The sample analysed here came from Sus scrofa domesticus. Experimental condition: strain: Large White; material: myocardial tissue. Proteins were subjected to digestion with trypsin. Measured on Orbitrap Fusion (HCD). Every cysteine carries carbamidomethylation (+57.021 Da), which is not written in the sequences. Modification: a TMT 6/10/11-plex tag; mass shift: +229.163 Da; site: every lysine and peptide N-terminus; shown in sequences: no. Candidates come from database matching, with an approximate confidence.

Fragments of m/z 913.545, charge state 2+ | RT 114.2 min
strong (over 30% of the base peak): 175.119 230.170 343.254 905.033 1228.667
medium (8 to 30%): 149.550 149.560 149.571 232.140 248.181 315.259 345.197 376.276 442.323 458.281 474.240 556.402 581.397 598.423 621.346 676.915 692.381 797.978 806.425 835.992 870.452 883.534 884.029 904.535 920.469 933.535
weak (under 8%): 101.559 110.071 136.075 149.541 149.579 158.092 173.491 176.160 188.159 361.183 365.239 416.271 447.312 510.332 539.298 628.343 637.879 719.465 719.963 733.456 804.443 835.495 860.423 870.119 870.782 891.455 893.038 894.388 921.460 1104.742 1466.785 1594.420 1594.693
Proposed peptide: LVRPPVQIYGIEGR (almost certain)
PTMs: only the fixed ones
Calculated mass: 1825.0777 Da
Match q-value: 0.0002
Observed mass: 1825.075 Da
Order not fixed by the main ion series: P4-Q7, I8-G10
Fragment annotation:
  136.075 immonium Y
  158.092 y1-NH3
  175.119 y1
  230.170 intact tag
  232.140 y2
  315.259 a1
  343.254 b1
  361.183 y3
  442.323 b2
  510.332 b7++
  581.397 b3-NH3
  598.423 b3
  676.915 b10++
  733.456 b11++
  797.978 b12++
  904.535 precursor-H2O++
  905.033 precursor-NH3++
  1228.667 y11